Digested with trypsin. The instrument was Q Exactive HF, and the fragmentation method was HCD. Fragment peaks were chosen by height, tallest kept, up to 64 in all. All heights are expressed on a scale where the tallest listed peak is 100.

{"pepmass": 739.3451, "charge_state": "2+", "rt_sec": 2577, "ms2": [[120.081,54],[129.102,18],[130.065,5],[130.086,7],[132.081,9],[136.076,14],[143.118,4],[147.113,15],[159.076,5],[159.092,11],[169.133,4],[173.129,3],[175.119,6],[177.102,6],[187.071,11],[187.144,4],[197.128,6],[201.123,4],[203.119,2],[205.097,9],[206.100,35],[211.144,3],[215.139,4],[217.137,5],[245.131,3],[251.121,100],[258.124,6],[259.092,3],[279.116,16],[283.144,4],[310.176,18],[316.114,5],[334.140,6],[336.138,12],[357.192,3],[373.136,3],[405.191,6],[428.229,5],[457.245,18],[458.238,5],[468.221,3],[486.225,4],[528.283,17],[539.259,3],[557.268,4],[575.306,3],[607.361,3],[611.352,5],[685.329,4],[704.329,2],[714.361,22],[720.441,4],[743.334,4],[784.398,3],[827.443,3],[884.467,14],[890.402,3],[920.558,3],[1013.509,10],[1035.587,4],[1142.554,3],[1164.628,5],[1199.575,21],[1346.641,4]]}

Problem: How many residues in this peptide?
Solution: 12 residues in total.

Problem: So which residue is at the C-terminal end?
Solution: It is lysine (K).

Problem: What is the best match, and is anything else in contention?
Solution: MFGEEGIWAFYK
ID confidence: 99%

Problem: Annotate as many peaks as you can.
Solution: imm(F) = 120.081 | y1-H2O = 129.102 | y1-NH3 = 130.086 | imm(Y) = 136.076 | y1 = 147.113 | int. GE-CO = 159.076 | imm(W) = 159.092 | int. FG-CO = 177.102 | int. GE = 187.071 | int. FG = 205.097 | a2 = 251.121 | int. WA = 258.124 | int. EE = 259.092 | b2 = 279.116 | y2 = 310.176 | int. GEE = 316.114 | int. FGE = 334.140 | b3 = 336.138 | int. GIW = 357.192 | int. GEEG = 373.136 | int. WAF = 405.191 | int. GIWA = 428.229 | y3 = 457.245 | y4 = 528.283 | y5 = 714.361 | y6 = 827.443 | y7 = 884.467 | y8 = 1013.509 | y9 = 1142.554 | y10 = 1199.575 | y11 = 1346.641